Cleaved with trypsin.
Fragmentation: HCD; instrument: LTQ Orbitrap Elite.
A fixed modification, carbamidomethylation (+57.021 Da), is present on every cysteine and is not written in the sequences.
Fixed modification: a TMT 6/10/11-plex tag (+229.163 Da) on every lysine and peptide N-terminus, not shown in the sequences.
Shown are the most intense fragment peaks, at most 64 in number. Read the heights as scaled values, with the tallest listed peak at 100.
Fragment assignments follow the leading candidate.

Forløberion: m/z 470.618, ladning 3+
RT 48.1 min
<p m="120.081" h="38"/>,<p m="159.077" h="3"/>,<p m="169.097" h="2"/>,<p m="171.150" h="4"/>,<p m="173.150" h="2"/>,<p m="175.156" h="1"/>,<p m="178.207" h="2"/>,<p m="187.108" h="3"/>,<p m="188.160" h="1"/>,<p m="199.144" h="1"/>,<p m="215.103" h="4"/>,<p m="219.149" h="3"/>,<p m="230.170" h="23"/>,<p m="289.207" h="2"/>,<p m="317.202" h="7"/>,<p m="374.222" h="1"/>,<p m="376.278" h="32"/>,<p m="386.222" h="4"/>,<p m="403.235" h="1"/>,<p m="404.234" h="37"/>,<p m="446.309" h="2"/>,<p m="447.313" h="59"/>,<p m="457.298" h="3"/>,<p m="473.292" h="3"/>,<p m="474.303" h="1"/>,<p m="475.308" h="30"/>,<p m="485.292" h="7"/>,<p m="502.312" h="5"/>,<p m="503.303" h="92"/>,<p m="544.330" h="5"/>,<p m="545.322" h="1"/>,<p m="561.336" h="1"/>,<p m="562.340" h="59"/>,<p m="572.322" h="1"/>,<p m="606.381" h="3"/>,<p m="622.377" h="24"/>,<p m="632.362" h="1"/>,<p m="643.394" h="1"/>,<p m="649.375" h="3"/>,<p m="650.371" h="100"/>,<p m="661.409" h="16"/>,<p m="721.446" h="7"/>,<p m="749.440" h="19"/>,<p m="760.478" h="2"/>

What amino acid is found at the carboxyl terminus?
K (lysine).

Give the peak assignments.
376.278  y1 +K
447.313  y2 +A
562.340  y3 +D
661.409  y4 +V
760.478  y5 +V
317.202  b1 +S
404.234  b2 +S
503.303  b3 +V
650.371  b4 +F
749.440  b5 +V
544.330  y3-H2O
643.394  y4-H2O
386.222  b2-H2O
485.292  b3-H2O
632.362  b4-H2O
289.207  a1
475.308  a3
622.377  a4
721.446  a5
169.097  internal SV-H2O
171.150  internal VV-CO
187.108  internal SV
199.144  internal VV
215.103  internal VD
120.081  Imm-F
230.170  cleaved tag

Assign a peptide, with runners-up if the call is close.
SSVFVVDAK (0.99)

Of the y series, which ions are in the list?
y1, y2, y3, y4 and y5.